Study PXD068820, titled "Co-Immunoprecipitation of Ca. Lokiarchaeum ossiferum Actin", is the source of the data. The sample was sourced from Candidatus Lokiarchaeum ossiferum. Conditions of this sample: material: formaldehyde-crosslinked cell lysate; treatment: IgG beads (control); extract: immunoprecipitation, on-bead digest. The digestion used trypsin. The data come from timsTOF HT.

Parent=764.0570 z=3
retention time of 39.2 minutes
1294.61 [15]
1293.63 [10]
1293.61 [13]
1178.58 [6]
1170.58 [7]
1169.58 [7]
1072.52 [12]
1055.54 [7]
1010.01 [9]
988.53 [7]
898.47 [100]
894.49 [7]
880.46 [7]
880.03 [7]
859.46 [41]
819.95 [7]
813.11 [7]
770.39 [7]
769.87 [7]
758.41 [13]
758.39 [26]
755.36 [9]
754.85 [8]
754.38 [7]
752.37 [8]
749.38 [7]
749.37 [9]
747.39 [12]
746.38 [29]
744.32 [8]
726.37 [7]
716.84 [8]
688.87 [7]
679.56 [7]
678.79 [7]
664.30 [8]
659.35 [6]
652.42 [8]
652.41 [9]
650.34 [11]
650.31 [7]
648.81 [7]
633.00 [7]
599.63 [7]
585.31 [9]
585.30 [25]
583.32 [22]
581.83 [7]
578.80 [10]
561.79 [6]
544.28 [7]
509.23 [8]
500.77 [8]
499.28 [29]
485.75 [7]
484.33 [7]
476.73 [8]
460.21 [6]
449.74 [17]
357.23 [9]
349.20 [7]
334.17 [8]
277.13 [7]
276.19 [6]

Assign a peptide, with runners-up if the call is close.
RVTPEYIFDGDVPTRPNGEK [99%]

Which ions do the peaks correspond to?
357.23 b3+, 449.74 y8++, 499.28 y9++, 544.28 y5+, 583.32 b5+, 585.30 y11++, 650.31 int. PEYIF, 746.38 b6+, 758.39 prec-NH3+++, 859.46 b7+, 880.46 y8-H2O+, 898.47 y8+, 988.53 b8-H2O+, 1072.52 b19++, 1169.58 y11+, 1170.58 y11+ isotope, 1178.58 b10+, 1293.61 b11+, 1294.61 b11+ isotope

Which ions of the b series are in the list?
b3, b5, b6, b7, b10, b11 and b19.

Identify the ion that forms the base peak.
m/z 898.47 corresponds to y8+, i.e. the last 8 residues (PTRPNGEK), charge 1+.